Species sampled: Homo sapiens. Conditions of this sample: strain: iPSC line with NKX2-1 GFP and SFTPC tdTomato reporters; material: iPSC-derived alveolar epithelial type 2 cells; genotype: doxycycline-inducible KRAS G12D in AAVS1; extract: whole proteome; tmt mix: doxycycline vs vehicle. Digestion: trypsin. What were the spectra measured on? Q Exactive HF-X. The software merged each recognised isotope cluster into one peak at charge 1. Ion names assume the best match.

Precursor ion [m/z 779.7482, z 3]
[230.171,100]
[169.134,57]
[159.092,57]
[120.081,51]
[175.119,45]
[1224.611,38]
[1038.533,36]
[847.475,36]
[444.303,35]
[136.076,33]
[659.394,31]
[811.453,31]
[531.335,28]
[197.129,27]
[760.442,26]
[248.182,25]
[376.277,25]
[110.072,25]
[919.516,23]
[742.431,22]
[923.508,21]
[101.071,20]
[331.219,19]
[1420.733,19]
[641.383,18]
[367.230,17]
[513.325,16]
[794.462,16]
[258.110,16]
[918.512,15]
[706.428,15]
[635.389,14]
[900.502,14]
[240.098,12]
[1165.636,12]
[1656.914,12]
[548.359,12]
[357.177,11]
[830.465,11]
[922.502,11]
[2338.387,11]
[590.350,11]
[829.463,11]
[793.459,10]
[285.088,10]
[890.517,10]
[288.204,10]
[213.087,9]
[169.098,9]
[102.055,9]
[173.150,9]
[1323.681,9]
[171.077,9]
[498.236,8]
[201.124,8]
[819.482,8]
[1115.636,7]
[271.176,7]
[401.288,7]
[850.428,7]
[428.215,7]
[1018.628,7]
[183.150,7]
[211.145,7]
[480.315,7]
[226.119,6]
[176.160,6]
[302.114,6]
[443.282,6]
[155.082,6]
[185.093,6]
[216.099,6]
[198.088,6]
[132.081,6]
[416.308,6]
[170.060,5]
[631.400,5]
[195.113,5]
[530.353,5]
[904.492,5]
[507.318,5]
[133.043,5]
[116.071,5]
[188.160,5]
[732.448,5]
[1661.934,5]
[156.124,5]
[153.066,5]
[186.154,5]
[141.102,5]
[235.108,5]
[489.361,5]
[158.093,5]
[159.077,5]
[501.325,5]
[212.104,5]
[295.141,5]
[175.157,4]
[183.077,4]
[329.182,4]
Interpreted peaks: 101.07 is Q immonium, 102.06 is E immonium, 120.08 is F immonium, 158.09 is y1-17, 159.09 is W immonium, 175.12 is y1, 230.17 is whole tag, 271.18 is y2-17, 288.20 is y2, 329.18 is internal ISQ, 331.22 is b1, 357.18 is internal TSAP, 401.29 is y3, 416.31 is a2, 444.30 is b2, 498.24 is internal PVWD, 513.33 is b3-18, 531.34 is b3, 548.36 is y4, 631.40 is a4, 635.39 is y5, 641.38 is b4-18, 659.39 is b4, 706.43 is y6, 732.45 is a5, 742.43 is b5-18, 760.44 is b5, 793.46 is y7, 819.48 is a6, 829.46 is b6-18, 830.47 is b6-18 isotope, 847.48 is b6, 890.52 is a7, 900.50 is b7-18, 904.49 is y8-18, 918.51 is b7, 922.50 is y8
Possible peptides:
* (tmt)-TISQTSAPVWDESASFLIR	0.99
Calculated mass: 2336.2215 Da
Mass error: +0.5 ppm
Intensity explained: 50%
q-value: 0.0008
Protein match: Extended synaptotagmin-1 (ESYT1, Q9BSJ8)
Protein's organism: Homo sapiens